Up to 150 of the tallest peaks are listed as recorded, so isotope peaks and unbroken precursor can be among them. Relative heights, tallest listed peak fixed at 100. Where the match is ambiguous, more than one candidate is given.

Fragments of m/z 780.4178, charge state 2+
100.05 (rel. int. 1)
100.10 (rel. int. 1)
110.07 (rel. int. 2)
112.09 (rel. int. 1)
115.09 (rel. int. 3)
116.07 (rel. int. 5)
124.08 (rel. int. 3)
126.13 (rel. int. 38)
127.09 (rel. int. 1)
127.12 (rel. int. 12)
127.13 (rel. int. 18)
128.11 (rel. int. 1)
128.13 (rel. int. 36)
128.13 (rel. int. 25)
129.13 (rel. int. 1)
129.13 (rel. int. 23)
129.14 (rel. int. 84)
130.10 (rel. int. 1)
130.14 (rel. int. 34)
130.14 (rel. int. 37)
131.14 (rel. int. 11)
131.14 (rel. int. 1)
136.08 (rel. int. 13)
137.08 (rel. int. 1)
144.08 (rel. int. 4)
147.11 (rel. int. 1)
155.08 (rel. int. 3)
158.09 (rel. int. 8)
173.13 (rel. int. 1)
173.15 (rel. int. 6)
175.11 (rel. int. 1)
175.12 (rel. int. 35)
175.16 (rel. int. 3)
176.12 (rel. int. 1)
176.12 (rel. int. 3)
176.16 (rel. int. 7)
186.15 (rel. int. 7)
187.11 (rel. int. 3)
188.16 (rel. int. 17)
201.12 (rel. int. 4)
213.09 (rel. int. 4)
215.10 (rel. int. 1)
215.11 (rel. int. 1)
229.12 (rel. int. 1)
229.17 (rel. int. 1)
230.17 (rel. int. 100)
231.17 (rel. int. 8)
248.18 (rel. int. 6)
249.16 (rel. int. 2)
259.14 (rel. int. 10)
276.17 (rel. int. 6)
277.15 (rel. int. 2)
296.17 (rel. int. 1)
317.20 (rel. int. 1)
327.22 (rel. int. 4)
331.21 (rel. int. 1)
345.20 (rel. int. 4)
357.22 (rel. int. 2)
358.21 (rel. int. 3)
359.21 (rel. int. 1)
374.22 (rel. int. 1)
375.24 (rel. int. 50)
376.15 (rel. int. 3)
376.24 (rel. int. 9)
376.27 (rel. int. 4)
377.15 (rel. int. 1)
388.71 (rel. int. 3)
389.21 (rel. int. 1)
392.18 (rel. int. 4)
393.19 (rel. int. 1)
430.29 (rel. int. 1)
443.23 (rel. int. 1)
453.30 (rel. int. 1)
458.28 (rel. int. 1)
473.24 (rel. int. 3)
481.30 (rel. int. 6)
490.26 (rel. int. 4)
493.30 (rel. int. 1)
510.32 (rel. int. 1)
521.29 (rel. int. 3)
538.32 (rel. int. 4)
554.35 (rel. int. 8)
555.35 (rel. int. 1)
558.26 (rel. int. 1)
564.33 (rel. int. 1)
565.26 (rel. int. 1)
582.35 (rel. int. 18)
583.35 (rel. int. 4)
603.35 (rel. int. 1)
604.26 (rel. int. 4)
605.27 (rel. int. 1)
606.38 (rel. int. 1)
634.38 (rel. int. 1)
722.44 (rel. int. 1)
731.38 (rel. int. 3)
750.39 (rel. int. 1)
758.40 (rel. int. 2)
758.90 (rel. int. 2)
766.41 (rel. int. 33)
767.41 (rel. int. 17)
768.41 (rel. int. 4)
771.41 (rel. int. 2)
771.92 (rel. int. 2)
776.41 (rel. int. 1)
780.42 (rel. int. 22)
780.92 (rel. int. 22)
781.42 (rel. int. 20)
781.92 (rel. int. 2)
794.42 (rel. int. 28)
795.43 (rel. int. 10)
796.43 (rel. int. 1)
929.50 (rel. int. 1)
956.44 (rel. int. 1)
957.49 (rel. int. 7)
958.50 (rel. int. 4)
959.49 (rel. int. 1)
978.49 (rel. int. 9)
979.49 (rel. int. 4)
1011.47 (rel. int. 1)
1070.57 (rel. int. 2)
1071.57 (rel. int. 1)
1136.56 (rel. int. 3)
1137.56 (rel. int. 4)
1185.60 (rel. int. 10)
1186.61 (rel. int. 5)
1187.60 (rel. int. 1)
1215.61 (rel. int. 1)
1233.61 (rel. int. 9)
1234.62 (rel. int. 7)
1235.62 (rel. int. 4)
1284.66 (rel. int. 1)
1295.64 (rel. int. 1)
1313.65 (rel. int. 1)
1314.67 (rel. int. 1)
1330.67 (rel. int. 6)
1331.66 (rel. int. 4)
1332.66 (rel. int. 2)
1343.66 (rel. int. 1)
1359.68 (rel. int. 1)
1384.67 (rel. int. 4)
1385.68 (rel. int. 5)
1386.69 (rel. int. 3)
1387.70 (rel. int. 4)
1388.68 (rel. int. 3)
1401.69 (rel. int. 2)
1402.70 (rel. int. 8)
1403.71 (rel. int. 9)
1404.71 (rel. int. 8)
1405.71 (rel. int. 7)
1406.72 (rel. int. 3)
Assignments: 175.12 is y1+, 276.17 is y2+, 375.24 is y3+, 490.26 is y4+, 603.35 is y5+, 766.41 is y6+, 978.49 is y8+, 1136.56 is y10+, 1233.61 is y11+, 327.22 is b1+, 481.30 is b3+, 582.35 is b4+, 794.42 is b6+, 957.49 is b7+, 1070.57 is b8+, 1185.60 is b9+, 1284.66 is b10+, 158.09 is y1-NH3+, 259.14 is y2-NH3+, 357.22 is y3-H2O+, 358.21 is y3-NH3+, 473.24 is y4-NH3+, 1215.61 is y11-H2O+, 564.33 is b4-H2O+, 776.41 is b6-H2O+, 453.30 is a3+, 554.35 is a4+, 929.50 is a7+, 771.41 is prec-H2O++, 780.42 is prec++, 127.09 is internal PG-CO, 155.08 is internal PG, 173.13 is internal VT-CO, 187.11 is internal DV-CO, 201.12 is internal VT, 213.09 is internal PD, 215.10 is internal DV, 229.12 is internal ID, 249.16 is internal YI-CO, 277.15 is internal YI, 376.15 is internal PDY, 392.18 is internal DYI, 604.26 is internal PDYID, 112.09 is R-NH3 immonium, 136.08 is Y immonium, 230.17 is cleaved tag, 126.13 is reporter, 127.12 is reporter, 127.13 is reporter, 128.13 is reporter, 128.13 is reporter, 129.13 is reporter, 129.13 is reporter, 129.14 is reporter, 130.14 is reporter, 130.14 is reporter, 131.14 is reporter, 131.14 is reporter, 137.08 is Y immonium isotope, 176.12 is y1+ isotope, 231.17 is cleaved tag isotope, 359.21 is y3-NH3+ isotope, 376.24 is y3+ isotope, 377.15 is internal PDY isotope, 393.19 is internal DYI isotope, 555.35 is a4+ isotope, 583.35 is b4+ isotope, 605.27 is internal PDYID isotope, 767.41 is y6+ isotope, 768.41 is y6+ 2nd isotope, 771.92 is prec-H2O++ isotope, 780.92 is prec++ isotope, 781.42 is prec++ 2nd isotope, 781.92 is prec++ 3rd isotope, 795.43 is b6+ isotope, 796.43 is b6+ 2nd isotope, 958.50 is b7+ isotope, 959.49 is b7+ 2nd isotope, 979.49 is y8+ isotope, 1071.57 is b8+ isotope, 1186.61 is b9+ isotope, 1234.62 is y11+ isotope, 1235.62 is y11+ 2nd isotope
Likeliest peptide: (tmt)-PPGTPDYIDVTR (prob. 99%)
Precursor error: +1.0 ppm
Cleavages seen: 10 of 11
Cleavage: one end was not made by the enzyme
Stretches of unproven order: P5-D6

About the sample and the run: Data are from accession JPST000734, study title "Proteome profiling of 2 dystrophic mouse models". Sample organism: Mus musculus. The sample: strain: C57BL/6 background; material: tibialis anterior muscle; health: mixed: healthy and Duchenne muscular dystrophy models; multiplexed genotypes: wild type, mdx, mdx52 (3 mice each); fraction: IEF fraction 23. Digestion enzyme: trypsin. MS/MS on Q Exactive, fragmentation by HCD.